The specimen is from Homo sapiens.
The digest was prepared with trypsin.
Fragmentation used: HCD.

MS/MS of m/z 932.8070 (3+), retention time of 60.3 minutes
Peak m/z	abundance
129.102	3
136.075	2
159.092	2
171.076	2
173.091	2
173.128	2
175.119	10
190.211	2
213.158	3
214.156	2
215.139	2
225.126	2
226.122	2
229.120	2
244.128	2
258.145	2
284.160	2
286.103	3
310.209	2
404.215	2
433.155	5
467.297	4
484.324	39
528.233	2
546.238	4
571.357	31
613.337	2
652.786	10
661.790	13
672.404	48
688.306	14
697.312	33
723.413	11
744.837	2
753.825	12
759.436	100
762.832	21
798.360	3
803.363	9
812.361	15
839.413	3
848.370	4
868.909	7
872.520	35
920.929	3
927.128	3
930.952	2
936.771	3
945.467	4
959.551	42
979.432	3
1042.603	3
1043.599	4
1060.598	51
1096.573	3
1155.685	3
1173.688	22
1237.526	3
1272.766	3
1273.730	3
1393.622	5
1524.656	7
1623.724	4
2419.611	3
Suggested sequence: SSEELDM[Oxidation]DKVTAAMVLTSLSTSPLVR
Probability correct: 99%
Matched intensity: 86%; Cleavages seen: 14 of 25; Order not fixed by the main ion series: S1-E4, D6-A12, P23-V25
Interpreted peaks:
- 173.091: int. TA
- 175.119: y1
- 213.158: int. VL
- 215.139: int. LT
- 229.120: int. LD
- 244.128: int. DK
- 286.103: b3-18
- 433.155: b4
- 467.297: y4-17
- 484.324: y4
- 528.233: b5-18
- 546.238: b5
- 571.357: y5
- 652.786: b12-18^2+
- 661.790: b12^2+
- 672.404: y6
- 688.306: b13-18^2+
- 697.312: b13^2+
- 753.825: b14-18^2+
- 759.436: y7
- 762.832: b14^2+
- 803.363: b15-18^2+
- 812.361: b15^2+
- 868.909: b16^2+
- 872.520: y8
- 927.128: parent-17^3+
- 959.551: y9
- 1060.598: y10
- 1155.685: y11-18
- 1173.688: y11
- 1393.622: b13
- 1524.656: b14
- 1623.724: b15